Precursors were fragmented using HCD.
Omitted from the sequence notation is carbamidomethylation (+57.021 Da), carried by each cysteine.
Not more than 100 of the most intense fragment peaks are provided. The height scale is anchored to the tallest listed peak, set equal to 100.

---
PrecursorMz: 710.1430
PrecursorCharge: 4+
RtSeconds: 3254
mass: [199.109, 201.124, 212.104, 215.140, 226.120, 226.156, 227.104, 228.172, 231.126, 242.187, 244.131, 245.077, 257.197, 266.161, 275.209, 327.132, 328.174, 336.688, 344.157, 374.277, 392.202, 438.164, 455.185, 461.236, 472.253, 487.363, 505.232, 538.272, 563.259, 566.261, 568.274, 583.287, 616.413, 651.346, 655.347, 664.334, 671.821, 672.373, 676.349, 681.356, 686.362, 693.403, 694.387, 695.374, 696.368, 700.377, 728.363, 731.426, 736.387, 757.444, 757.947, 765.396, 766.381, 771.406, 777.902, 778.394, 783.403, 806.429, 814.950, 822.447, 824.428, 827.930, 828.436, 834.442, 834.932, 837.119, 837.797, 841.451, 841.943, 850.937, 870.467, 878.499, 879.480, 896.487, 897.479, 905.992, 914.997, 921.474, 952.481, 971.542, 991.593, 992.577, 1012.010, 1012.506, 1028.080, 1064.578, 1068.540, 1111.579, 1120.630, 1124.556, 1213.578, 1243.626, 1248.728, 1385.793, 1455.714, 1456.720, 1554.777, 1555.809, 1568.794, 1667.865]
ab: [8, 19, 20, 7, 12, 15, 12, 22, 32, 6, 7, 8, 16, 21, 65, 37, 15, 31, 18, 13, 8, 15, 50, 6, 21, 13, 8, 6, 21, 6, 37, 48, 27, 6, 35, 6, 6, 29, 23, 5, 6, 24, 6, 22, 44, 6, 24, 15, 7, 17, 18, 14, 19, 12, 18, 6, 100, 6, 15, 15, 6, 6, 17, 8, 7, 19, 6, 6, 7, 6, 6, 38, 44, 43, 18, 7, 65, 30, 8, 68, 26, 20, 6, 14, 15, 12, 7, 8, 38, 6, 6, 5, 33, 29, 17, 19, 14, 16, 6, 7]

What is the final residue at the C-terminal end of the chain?
K = lysine.

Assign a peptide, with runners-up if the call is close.
SLKPNDQILAEDKHKELFDELVKK (confidence 0.99)

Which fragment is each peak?
783.403 = b7+, 971.542 = y16++, 275.209 = y2+, 914.997 = y15++, 879.480 = y14++, 896.487 = b8+, 878.499 = y7+, 1120.630 = y9+, 568.274 = internal PNDQI, 327.132 = internal PND, 655.347 = b6+, 1248.728 = y10+, 1385.793 = y11+, 616.413 = y5+, 991.593 = y8+, 693.403 = y11++, 228.172 = internal VK, 266.161 = internal KH, 212.104 = internal PN, 201.124 = b2+, 837.119 = y21+++, 766.381 = b7-NH3+, 757.947 = y12++ M+1, 757.444 = y12++, 257.197 = y2-H2O+, 226.156 = internal KP, 1028.080 = y17++, 814.950 = y13++, 731.426 = y6+, 328.174 = b6++, 765.396 = b7-H2O+, 487.363 = y4+, 374.277 = y3+, 245.077 = internal ED, 392.202 = b7++, 505.232 = internal ELFD, 1111.579 = b19++, 244.131 = internal DK, 905.992 = y15-H2O++, 870.467 = y14-H2O++, 242.187 = internal LK, 681.356 = internal PNDQIL

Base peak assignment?
At m/z 783.403: b7+, corresponding to the first 7 residues (SLKPNDQ), charge 1+.

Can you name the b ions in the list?
b2, b6, b7, b8 and b19.

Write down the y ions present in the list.
y2, y3, y4, y5, y6, y7, y8, y9, y10, y11, y12, y13, y14, y15, y16, y17 and y21.

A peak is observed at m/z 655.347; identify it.
m/z 655.347 corresponds to b6+, i.e. the first 6 residues (SLKPND), charge 1+.